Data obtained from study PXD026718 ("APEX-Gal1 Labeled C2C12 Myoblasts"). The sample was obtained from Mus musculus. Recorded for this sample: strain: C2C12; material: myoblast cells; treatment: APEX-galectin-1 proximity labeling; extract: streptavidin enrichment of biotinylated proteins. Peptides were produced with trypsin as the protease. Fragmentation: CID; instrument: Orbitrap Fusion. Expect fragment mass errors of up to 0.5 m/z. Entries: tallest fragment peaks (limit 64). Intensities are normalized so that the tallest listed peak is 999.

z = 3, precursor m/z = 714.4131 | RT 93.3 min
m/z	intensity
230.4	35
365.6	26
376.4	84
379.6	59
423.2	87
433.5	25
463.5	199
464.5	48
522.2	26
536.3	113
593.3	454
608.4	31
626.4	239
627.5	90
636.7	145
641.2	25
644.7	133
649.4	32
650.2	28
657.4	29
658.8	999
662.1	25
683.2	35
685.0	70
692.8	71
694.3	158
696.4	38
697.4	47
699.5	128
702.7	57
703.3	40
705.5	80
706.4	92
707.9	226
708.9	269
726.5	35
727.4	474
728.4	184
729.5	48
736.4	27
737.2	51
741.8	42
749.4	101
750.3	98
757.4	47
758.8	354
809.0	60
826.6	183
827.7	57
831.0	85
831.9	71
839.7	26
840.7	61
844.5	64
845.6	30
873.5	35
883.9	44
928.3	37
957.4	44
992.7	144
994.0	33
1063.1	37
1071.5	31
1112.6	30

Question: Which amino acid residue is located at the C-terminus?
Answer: Lysine, K.

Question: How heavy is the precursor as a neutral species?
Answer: 2140.217 Da, found by subtracting 1.00728 from the m/z and multiplying the difference by 3.

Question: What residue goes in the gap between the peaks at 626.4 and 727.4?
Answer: Gap 101.0: threonine (T), residue mass 101.0.

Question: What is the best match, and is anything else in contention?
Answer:
* [TMT6plex]-K[TMT6plex]AVSPENMVTYSK[TMT6plex]: 99%

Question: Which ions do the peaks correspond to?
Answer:
m/z 376.4: y1+
m/z 423.2: b4++
m/z 463.5: y2+
m/z 464.5: y2+ iso1
m/z 536.3: y7++ or b6++
m/z 593.3: b7++
m/z 608.4: y3-H2O+
m/z 626.4: y3+
m/z 627.5: y3+ iso1
m/z 658.8: b8++
m/z 707.9: b9++
m/z 708.9: prec-H2O+++
m/z 727.4: y4+
m/z 728.4: y4+ iso1
m/z 758.8: b10++
m/z 826.6: y5+
m/z 831.0: b11-H2O++
m/z 844.5: b4+
m/z 845.6: b4+ iso1
m/z 1071.5: y7+

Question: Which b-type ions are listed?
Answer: b4, b7, b8, b9 and b10.

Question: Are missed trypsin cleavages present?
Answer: 1, after K1.

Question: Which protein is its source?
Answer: OX-2 membrane glycoprotein (Cd200, O54901), residues 68 to 80.

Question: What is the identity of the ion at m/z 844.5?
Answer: Ion b4+ is the peak at m/z 844.5: the first 4 residues (KAVS), charge 1+.